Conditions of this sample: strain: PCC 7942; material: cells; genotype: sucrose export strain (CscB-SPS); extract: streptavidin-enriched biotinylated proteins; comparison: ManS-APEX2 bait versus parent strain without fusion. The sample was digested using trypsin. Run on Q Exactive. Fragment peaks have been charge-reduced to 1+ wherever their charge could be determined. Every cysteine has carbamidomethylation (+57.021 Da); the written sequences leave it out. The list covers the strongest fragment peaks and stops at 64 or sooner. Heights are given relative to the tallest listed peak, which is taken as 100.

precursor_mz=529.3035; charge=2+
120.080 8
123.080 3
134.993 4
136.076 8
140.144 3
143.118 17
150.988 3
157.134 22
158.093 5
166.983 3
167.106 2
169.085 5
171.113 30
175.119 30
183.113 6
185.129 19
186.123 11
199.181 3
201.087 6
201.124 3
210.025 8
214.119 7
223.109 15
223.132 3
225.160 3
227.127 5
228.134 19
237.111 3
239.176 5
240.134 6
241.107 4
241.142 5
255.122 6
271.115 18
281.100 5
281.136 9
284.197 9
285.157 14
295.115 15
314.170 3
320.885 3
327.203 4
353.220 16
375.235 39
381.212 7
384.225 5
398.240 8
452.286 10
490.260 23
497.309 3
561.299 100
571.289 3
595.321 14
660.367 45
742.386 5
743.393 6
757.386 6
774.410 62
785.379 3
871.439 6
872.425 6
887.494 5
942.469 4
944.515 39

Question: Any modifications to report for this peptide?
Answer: None to report.

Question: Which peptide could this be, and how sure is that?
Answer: LGLNVADTVR
How sure: 99%
Alternatives: nothing close

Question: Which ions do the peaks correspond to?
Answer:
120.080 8 none
123.080 3 none
134.993 4 none
136.076 8 none
140.144 3 none
143.118 17 a2
150.988 3 none
157.134 22 none
158.093 5 y1-17
166.983 3 none
167.106 2 none
169.085 5 none
171.113 30 b2
175.119 30 y1
183.113 6 int(TV-18)
185.129 19 none
186.123 11 int(NV-28)
199.181 3 none
201.087 6 none
201.124 3 int(TV)
210.025 8 none
214.119 7 int(NV)
223.109 15 none
223.132 3 none
225.160 3 none
227.127 5 none
228.134 19 int(LN)
237.111 3 none
239.176 5 none
240.134 6 none
241.107 4 none
241.142 5 none
255.122 6 none
271.115 18 none
281.100 5 none
281.136 9 none
284.197 9 b3
285.157 14 int(GLN)
295.115 15 none
314.170 3 none
320.885 3 none
327.203 4 int(LNV)
353.220 16 none
375.235 39 y3
381.212 7 b4-17
384.225 5 int(GLNV)
398.240 8 b4
452.286 10 none
490.260 23 y4
497.309 3 b5
561.299 100 y5
571.289 3 none
595.321 14 none
660.367 45 y6
742.386 5 none
743.393 6 none
757.386 6 y7-17
774.410 62 y7
785.379 3 none
871.439 6 none
872.425 6 none
887.494 5 y8
942.469 4 none
944.515 39 y9

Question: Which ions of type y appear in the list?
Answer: y1, y3, y4, y5, y6, y7, y8 and y9.